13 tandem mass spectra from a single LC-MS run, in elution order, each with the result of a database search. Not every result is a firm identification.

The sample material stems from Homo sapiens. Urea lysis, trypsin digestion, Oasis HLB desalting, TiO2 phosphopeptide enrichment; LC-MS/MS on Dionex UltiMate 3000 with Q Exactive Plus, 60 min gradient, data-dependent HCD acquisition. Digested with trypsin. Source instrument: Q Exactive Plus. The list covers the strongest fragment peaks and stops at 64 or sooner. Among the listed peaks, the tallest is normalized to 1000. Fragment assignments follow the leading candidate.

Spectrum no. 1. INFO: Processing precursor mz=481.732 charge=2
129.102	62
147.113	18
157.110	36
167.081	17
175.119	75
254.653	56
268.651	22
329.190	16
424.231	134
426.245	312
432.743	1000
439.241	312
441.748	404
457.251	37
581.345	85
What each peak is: y1-H2O 157.110, y1 175.119, b6-H3PO4²⁺ 268.651, y3 329.190, y4 426.245, parent-H3PO4²⁺ 432.743, b5-H3PO4 439.241
Top hit: RGVGS[Phospho]PPGR
Confidence: 0.90
Formula: C36H64N15O14P
Calculated monoisotopic mass: 961.4495 Da
Protein: Histone-lysine N-methyltransferase NSD2 (NSD2, O96028)
Taxon: Homo sapiens

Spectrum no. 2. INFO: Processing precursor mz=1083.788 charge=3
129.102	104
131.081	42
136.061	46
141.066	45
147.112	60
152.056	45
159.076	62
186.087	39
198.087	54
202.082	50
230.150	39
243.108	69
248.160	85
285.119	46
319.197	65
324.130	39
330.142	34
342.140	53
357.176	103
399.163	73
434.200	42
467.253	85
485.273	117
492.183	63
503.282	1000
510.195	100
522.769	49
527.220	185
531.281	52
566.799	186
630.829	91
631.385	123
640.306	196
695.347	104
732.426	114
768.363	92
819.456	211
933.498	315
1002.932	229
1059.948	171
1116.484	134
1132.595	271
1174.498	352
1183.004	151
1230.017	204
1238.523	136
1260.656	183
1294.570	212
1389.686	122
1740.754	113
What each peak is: y1-H2O 129.102, a2 131.081, b2-H2O 141.066, y1 147.112, b2 159.076, internal GQ 186.087, b3-H2O 198.087, internal NS 202.082, y2-H2O 230.150, internal QN 243.108, y2 248.160, b4-H3PO4 285.119, y3 319.197, internal QNS 330.142, b5-H3PO4 342.140, internal LQD 357.176, b6-H3PO4 399.163, y9²⁺ 467.253, y5-H2O 485.273, y5 503.282, y10-NH3²⁺ 522.769, b7-H3PO4 527.220, y10²⁺ 531.281, y11²⁺ 566.799, y13²⁺ 630.829, b8-H3PO4 640.306, y14²⁺ 695.347, y7 732.426, b9-H3PO4 768.363, y8 819.456, y9 933.498, y11 1132.595, y13 1260.656, y14 1389.686
Top hit: GTGS[Phospho]GGQLQDLDC[Carbamidomethyl]SSSDDEGAAQNSTKPSATK
Confidence: 0.65
Runners-up: GT[Phospho]GSGGQLQDLDC[Carbamidomethyl]SSSDDEGAAQNSTKPSATK, 0.15; GTGSGGQLQDLDC[Carbamidomethyl]SSS[Phospho]DDEGAAQNSTKPSATK, 0.05; GTGSGGQLQDLDC[Carbamidomethyl]SS[Phospho]SDDEGAAQNSTKPSATK, 0.05
Same sequence; the site is what is uncertain.
Protein: Signal recognition particle receptor subunit alpha (SRPRA, P08240)
Taxon: Homo sapiens

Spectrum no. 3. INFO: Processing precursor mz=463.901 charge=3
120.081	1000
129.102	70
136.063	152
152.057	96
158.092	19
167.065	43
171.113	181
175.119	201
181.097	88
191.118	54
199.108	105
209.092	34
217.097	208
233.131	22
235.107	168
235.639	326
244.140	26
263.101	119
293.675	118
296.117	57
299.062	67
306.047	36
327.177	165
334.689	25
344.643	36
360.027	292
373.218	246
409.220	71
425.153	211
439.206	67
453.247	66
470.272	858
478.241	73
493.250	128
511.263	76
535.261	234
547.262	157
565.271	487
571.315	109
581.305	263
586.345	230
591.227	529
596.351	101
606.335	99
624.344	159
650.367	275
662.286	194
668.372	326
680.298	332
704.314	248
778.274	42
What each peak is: y1-NH3 158.092, internal PT-CO 171.113, y1 175.119, internal PT-H2O 181.097, internal PT 199.108, y4²⁺ 235.639, b2 244.140, b5-H2O²⁺ 296.117, b3-H3PO4 327.177, y6²⁺ 334.689, y3 373.218, b3 425.153, y4-NH3 453.247, y4 470.272, b5-H3PO4 511.263, y10-NH3²⁺ 565.271, y5 571.315, b5-H2O 591.227, b6-H3PO4 624.344, y6-H2O 650.367, y6 668.372, b6-H2O 704.314
Top hit: SRT[Phospho]PSLPTPPTR
Confidence: 0.95
Formula: C56H97N18O21P
Calculated monoisotopic mass: 1388.6813 Da
Protein: Microtubule-associated protein tau (MAPT, P10636)
Taxon: Homo sapiens

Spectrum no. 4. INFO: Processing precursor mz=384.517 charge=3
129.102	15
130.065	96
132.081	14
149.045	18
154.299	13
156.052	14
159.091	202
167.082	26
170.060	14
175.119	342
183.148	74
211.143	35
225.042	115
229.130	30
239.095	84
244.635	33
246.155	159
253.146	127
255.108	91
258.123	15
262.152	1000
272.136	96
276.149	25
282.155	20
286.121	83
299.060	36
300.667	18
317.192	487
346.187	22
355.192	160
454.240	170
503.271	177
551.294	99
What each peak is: imm(W) 159.091, y1 175.119, y2-NH3 229.130, y2 246.155, b2-NH3 255.108, internal WA 258.123, b2 272.136, b5-H3PO4²⁺ 276.149, y5²⁺ 300.667, y3 317.192, b4-H3PO4 454.240, y4 503.271, b5-H3PO4 551.294
Top hit: DRLS[Phospho]PWAAR
Confidence: 0.99
Formula: C47H75N16O16P
Calculated monoisotopic mass: 1150.5285 Da
Protein: Centrosomal protein of 128 kDa (CEP128, Q6ZU80)
Taxon: Homo sapiens

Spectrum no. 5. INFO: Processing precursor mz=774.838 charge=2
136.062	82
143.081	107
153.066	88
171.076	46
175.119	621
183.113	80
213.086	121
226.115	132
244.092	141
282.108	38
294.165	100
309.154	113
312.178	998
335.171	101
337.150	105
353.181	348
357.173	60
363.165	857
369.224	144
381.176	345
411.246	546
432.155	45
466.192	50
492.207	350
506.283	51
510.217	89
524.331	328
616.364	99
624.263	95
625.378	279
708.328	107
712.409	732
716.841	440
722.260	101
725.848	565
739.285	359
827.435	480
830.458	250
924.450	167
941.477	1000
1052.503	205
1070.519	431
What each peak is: y1 175.119, a2 183.113, internal EN 244.092, y2-H2O 294.165, y2 312.178, b4-H3PO4 381.176, y3 411.246, b5-H3PO4 510.217, y4 524.331, b6-H3PO4 624.263, y5 625.378, y6 712.409, parent-H3PO4²⁺ 725.848, b7-H3PO4 739.285, y7 827.435, y8-NH3 924.450, y8 941.477, y9-H2O 1052.503, y9 1070.519
Top hit: [Gln->pyro-Glu]-QVST[Phospho]ENDSTLVHR
Confidence: 0.55
Runners-up: [Gln->pyro-Glu]-QVS[Phospho]TENDSTLVHR, 0.45
Same sequence; the site is what is uncertain.
Protein: E3 ubiquitin-protein ligase MYCBP2 (MYCBP2, O75592)
Taxon: Homo sapiens

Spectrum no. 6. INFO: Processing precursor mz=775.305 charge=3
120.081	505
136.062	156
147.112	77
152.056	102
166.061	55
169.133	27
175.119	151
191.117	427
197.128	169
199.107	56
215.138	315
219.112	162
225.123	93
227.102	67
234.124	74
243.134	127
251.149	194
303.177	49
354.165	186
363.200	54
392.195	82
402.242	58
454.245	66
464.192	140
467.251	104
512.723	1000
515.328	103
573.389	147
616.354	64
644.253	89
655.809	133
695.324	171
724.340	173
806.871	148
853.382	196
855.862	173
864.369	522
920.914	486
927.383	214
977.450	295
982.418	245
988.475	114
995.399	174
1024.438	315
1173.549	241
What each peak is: imm(F) 120.081, y1 147.112, a2 191.117, b2 219.112, y6-NH3²⁺ 354.165, y3 392.195, internal FANM 464.192, y6 724.340, y7 853.382, y8 982.418
Top hit: AFSVEHTS[Phospho]C[Carbamidomethyl]NEEENFANMK
Confidence: 0.35
Runners-up: AFS[Phospho]VEHTSC[Carbamidomethyl]NEEENFANMK, 0.35; AFSVEHT[Phospho]SC[Carbamidomethyl]NEEENFANMK, 0.20
Same sequence; the site is what is uncertain.
Protein: Angiogenic factor with G patch and FHA domains 1 (AGGF1, Q8N302)
Taxon: Homo sapiens

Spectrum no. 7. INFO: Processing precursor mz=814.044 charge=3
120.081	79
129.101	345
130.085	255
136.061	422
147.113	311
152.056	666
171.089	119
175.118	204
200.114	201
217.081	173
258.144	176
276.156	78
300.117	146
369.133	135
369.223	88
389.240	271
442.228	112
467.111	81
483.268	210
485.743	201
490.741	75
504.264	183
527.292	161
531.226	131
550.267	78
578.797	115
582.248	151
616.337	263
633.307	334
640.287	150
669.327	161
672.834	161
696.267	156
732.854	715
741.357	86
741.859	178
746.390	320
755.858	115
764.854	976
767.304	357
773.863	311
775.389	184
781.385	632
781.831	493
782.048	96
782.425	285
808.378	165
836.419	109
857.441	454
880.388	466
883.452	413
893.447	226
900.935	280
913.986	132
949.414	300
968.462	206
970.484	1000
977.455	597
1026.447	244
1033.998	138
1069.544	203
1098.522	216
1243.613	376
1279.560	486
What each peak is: y1-H2O 129.101, y1-NH3 130.085, y1 147.113, internal SE 217.081, y2-H2O 258.144, y2 276.156, y3 389.240, y7²⁺ 442.228, b5-H3PO4 483.268, y8²⁺ 485.743, y4 504.264, b11-H3PO4²⁺ 550.267, y10²⁺ 578.797, y5 633.307, b7-H3PO4 669.327, y12²⁺ 672.834, b6 696.267, y6 746.390, b7 767.304, parent-H3PO4³⁺ 781.385, b8-H3PO4 782.425, parent-NH3³⁺ 808.378, b8 880.388, y7 883.452, b9-H2O 949.414, y8 970.484, b19-H3PO4²⁺ 977.455, b19²⁺ 1026.447, b20-H3PO4²⁺ 1033.998, y9 1069.544, b21-H3PO4²⁺ 1098.522, y11 1243.613
Top hit: SLRGS[Phospho]DALSETSSVSHIEDLEK
Confidence: 0.80
Runners-up: S[Phospho]LRGSDALSETSSVSHIEDLEK, 0.20
Same sequence; the site is what is uncertain.
Protein: Pyridoxal-dependent decarboxylase domain-containing protein 1 (PDXDC1, Q6P996)
Taxon: Homo sapiens

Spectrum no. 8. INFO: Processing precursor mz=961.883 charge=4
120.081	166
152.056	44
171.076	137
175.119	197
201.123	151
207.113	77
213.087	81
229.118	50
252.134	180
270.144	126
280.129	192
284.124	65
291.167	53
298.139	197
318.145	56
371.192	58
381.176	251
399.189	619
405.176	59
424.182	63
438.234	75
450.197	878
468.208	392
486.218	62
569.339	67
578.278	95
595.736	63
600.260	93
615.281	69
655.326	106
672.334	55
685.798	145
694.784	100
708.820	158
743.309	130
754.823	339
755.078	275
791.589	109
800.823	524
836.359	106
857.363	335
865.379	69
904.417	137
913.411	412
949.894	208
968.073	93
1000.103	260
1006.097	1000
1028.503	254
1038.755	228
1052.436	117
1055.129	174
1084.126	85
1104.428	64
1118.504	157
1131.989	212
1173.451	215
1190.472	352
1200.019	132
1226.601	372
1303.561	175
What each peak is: imm(F) 120.081, a2 171.076, y1 175.119, a3 270.144, b3-H2O 280.129, internal PDA 284.124, b3 298.139, a4 371.192, b4-H2O 381.176, b4 399.189, internal ADAF 405.176, b5-H2O 468.208, b5 486.218, y4 578.278, b6-H2O 615.281, y6 836.359, y8 1052.436
Top hit: [Gln->pyro-Glu]-QSVTSFPDADAFHHQVHDDDLLS[Phospho]S[Phospho]SEEEC[Carbamidomethyl]KDR
Confidence: 0.40
Runners-up: something else, 0.60

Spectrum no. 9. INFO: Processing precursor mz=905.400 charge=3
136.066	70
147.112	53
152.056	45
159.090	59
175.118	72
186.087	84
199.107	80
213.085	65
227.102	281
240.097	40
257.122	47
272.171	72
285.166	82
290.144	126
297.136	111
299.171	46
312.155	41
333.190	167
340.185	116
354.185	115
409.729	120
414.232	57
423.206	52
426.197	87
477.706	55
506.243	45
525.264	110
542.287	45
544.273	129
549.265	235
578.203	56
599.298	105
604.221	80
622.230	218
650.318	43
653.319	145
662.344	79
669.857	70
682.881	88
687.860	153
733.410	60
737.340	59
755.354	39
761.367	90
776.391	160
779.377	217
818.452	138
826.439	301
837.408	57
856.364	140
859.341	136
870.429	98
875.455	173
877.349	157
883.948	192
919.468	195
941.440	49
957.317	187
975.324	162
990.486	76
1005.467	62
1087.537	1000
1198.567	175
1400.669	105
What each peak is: y1 147.112, imm(W) 159.090, internal GQ 186.087, internal PE-CO 199.107, internal PD 213.085, internal PE 227.102, internal QQ 257.122, b2 285.166, internal LGQ 299.171, internal PDV 312.155, y2 333.190, internal PEL 340.185, b3-H3PO4 354.185, internal VNIS 414.232, internal PDVN 426.197, internal PELGQ 525.264, y9²⁺ 544.273, y4 549.265, y10-H2O²⁺ 599.298, b5-H3PO4 622.230, internal PELGQQ 653.319, y5 662.344, y6 776.391, y15²⁺ 870.429, y7 875.455, b8-H3PO4 877.349, b8-H2O 957.317, b8 975.324, y8 990.486, y9 1087.537, y10-NH3 1198.567, y12 1400.669
Top hit: RQS[Phospho]ST[Phospho]PSAPELGQQPDVNISEWK
Confidence: 0.50
Runners-up: RQS[Phospho]S[Phospho]TPSAPELGQQPDVNISEWK, 0.30; RQSS[Phospho]T[Phospho]PSAPELGQQPDVNISEWK, 0.20
Same sequence; the site is what is uncertain.
Protein: Phosphorylase b kinase regulatory subunit beta (PHKB, Q93100)
Taxon: Homo sapiens

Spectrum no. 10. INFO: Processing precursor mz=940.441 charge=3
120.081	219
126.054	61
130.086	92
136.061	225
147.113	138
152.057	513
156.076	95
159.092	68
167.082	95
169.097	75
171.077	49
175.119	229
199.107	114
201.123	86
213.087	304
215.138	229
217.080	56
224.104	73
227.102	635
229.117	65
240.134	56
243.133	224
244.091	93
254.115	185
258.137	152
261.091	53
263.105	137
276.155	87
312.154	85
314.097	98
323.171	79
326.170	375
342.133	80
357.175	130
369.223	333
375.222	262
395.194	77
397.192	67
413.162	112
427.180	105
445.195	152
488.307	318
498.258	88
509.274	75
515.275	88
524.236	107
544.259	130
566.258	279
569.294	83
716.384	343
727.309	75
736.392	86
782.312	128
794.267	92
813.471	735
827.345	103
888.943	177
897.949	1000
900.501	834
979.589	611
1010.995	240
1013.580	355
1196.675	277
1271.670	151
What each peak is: y1-NH3 130.086, y1 147.113, a2 215.138, b2 243.133, y2 276.155, internal PDI 326.170, b3 357.175, y3 375.222, internal APEP 395.194, b4-NH3 427.180, y4 488.307, y7 813.471, y16-H3PO4²⁺ 897.949, y8 900.501, y18-H3PO4²⁺ 1010.995, y9 1013.580, y11 1271.670
Top hit: LENSVSAPEPDIS[Phospho]EEELSPEVIVEK
Confidence: 0.98
Formula: C118H192N27O50P
Calculated monoisotopic mass: 2818.3049 Da
Protein: Zinc finger protein 184 (ZNF184, Q99676)
Taxon: Homo sapiens

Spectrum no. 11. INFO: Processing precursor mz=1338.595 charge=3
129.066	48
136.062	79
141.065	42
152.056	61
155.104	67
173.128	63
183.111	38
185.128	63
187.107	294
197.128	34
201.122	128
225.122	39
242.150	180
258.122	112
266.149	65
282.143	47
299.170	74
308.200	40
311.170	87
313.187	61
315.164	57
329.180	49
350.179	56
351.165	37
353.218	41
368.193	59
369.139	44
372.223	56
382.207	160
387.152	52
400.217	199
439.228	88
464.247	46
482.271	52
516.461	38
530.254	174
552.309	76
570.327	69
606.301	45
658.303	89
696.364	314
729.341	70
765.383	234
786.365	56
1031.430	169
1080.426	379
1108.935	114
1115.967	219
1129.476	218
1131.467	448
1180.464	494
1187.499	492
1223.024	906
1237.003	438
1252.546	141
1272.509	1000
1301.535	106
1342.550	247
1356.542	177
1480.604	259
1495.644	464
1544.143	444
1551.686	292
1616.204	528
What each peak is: internal AG 129.066, internal LS-CO 173.128, internal LS-H2O 183.111, internal LA 185.128, y2 187.107, internal LS 201.122, internal QL 242.150, internal LQG 299.170, internal LAGA 313.187, y4 315.164, internal SLAG 329.180, internal EEQ-H2O 369.139, internal EEQ 387.152, internal DIPR 482.271, b12-H3PO4²⁺ 658.303, b6 696.364, b7-H3PO4 765.383, b19-H3PO4²⁺ 1031.430, b9 1080.426, b21-H3PO4²⁺ 1131.467, b21²⁺ 1180.464, b22²⁺ 1237.003, b23²⁺ 1272.509, b25-H2O²⁺ 1342.550, b11 1356.542, b27²⁺ 1480.604, b28-H3PO4²⁺ 1495.644, b30-H3PO4²⁺ 1616.204
Top hit: VDIPRDS[Phospho]GC[Carbamidomethyl]FEGSESGRDDAELAGTEEQLQGLSLAGAP
Confidence: 0.75
Runners-up: VDIPRDSGC[Carbamidomethyl]FEGS[Phospho]ESGRDDAELAGTEEQLQGLSLAGAP, 0.05; VDIPRDSGC[Carbamidomethyl]FEGSES[Phospho]GRDDAELAGTEEQLQGLSLAGAP, 0.05
Same sequence; the site is what is uncertain.
Protein: SAM and SH3 domain-containing protein 3 (SASH3, O75995)
Taxon: Homo sapiens

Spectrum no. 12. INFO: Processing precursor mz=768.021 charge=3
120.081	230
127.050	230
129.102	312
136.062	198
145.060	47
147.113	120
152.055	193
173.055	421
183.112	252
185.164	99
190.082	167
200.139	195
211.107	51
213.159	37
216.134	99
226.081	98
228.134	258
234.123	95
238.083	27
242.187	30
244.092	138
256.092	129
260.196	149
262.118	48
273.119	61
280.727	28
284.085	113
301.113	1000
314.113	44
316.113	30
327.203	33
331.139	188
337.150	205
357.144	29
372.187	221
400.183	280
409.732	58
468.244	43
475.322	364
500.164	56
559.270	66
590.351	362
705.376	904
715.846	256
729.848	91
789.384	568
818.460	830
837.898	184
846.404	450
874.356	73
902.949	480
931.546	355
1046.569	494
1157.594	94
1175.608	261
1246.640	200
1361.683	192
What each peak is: imm(F) 120.081, y1-H2O 129.102, a2 145.060, y1 147.113, b2 173.055, internal VL-CO 185.164, internal QV-CO 200.139, internal VL 213.159, internal SK 216.134, internal QV 228.134, internal NF-CO 234.123, y2-H2O 242.187, internal DQ 244.092, y2 260.196, internal NF 262.118, a3 273.119, b3-NH3 284.085, b3 301.113, internal DAE 316.113, internal VLN 327.203, a4 372.187, b4 400.183, y7²⁺ 409.732, y4 475.322, y5 590.351, y6 705.376, y13-H3PO4²⁺ 715.846, y14-H3PO4²⁺ 789.384, y7 818.460, y15-H3PO4²⁺ 846.404, y16-H3PO4²⁺ 902.949, y8 931.546, y9 1046.569, y10-H2O 1157.594, y10 1175.608, y11 1246.640, y12 1361.683
Top hit: GDQVLNFS[Phospho]DAEDLIDDSKLK
Confidence: 0.99
Formula: C95H153N24O40P
Calculated monoisotopic mass: 2301.0414 Da
Protein: Microspherule protein 1 (MCRS1, Q96EZ8)
Taxon: Homo sapiens

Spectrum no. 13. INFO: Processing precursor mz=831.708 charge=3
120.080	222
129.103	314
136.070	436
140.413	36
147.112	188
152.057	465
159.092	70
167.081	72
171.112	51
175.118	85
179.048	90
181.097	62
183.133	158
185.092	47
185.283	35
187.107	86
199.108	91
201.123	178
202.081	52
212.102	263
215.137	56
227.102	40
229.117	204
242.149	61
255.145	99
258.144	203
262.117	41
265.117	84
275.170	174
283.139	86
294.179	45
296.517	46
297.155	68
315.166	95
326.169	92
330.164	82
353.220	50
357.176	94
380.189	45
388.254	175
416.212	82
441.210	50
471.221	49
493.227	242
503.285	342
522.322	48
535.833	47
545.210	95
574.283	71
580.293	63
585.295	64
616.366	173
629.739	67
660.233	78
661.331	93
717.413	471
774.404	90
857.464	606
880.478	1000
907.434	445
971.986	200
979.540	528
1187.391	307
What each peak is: y1-H2O 129.103, y1 147.112, b2 202.081, y2-NH3 258.144, y2 275.170, b3-H2O 297.155, b3 315.166, internal ITD 330.164, internal DIQ 357.176, y3 388.254, b4 416.212, internal YTID 493.227, y4 503.285, y5 616.366, y6 717.413, y7 880.478, y8 979.540, b10 1187.391
Top hit: NSITDS[Phospho]QMDDVEVVYTIDIQK
Confidence: 0.95
Runners-up: NSIT[Phospho]DSQMDDVEVVYTIDIQK, 0.05
Same sequence; the site is what is uncertain.
Formula: C102H166N25O43PS
Calculated monoisotopic mass: 2492.1030 Da
Protein: BRCA1-A complex subunit Abraxas 1 (ABRAXAS1, Q6UWZ7)
Taxon: Homo sapiens